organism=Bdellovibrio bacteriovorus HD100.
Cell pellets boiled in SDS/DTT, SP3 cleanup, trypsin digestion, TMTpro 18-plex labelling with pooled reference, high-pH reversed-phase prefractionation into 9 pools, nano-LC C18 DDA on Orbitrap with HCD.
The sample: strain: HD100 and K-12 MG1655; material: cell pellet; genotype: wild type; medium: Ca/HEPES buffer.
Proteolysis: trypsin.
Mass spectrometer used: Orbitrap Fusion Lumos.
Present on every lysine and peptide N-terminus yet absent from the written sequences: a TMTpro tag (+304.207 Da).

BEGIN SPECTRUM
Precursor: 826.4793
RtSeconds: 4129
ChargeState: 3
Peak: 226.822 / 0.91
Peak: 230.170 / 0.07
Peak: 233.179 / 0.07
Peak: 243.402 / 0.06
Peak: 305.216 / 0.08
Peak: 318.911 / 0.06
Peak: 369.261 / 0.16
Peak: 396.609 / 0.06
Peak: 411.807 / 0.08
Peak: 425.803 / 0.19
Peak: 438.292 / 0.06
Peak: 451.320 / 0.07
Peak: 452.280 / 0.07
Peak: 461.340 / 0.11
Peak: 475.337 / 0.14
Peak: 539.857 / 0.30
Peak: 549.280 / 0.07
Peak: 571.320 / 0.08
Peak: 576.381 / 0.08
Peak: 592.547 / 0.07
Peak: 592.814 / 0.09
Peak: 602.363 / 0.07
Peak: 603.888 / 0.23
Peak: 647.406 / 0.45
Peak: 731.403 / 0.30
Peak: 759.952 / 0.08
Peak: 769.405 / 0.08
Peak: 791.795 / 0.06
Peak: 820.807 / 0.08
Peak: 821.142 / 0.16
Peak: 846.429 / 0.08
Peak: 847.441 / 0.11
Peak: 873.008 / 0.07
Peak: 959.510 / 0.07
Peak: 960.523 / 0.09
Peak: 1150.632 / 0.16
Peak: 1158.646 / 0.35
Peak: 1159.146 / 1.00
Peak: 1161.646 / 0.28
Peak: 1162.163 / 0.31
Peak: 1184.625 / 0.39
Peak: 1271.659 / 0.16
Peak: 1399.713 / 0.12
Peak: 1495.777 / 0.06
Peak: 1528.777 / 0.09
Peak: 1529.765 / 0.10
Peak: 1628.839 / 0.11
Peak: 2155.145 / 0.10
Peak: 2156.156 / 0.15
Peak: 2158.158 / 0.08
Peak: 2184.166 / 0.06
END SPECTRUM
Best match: KIVEQSPQLDELNSLR
P(correct): 99%
Mods: only the fixed ones; Monoisotopic mass: 2476.4146 Da; Mass error: +0.6 ppm; Explained intensity: 38%; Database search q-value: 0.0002; Protein: Methyl-accepting chemotaxis protein (mcpA, Q6MJE7); Taxon: Bdellovibrio bacteriovorus; Neutral mass: 2476.416 Da
Peak annotations:
mz,ion
305.216,intact tag
369.261,b1++
425.803,b2++
475.337,b3++
539.857,b4++
592.814,y10++
602.363,y5
603.888,b5++
647.406,b6++
731.403,y6
759.952,b8++
820.807,p-NH3+++
821.142,p-NH3+++ iso1
846.429,y7
959.510,y8
1184.625,y10
1271.659,y11
1399.713,y12